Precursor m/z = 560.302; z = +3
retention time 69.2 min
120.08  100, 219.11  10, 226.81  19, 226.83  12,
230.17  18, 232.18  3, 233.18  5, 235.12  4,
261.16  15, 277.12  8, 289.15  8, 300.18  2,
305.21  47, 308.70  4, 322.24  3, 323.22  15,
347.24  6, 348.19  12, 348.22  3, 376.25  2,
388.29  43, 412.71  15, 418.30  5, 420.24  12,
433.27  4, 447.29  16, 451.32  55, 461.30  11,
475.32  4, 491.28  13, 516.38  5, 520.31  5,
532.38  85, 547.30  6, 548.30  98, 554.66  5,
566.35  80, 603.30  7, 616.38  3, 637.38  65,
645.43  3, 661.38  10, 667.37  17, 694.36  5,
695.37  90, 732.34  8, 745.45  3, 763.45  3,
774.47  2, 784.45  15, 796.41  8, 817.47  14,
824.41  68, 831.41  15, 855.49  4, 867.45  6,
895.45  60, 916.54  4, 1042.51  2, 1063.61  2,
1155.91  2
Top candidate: (tmtpro)-DAGFQ(deam)AFADK(tmtpro)
Confidence: high, 99%
Elemental formula: C64[13C]14H117N13[15N]4O23 | Matched intensity: 65%
Peaks accounted for:
ion	m/z
F immonium	120.08
internal-AF	219.11
internal-FQ(deam)	277.12
tag ion	305.21
b1	420.24
y1	451.32
b2	491.28
a3	520.31
b3	548.30
y2	566.35
y3	637.38
a4	667.37
b4	695.37
y4	784.45
a5	796.41
b5	824.41
y5	855.49
a6	867.45
b6	895.45
b7	1042.51

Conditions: Digestion of the proteins employed trypsin. Data acquired on Orbitrap Fusion Lumos.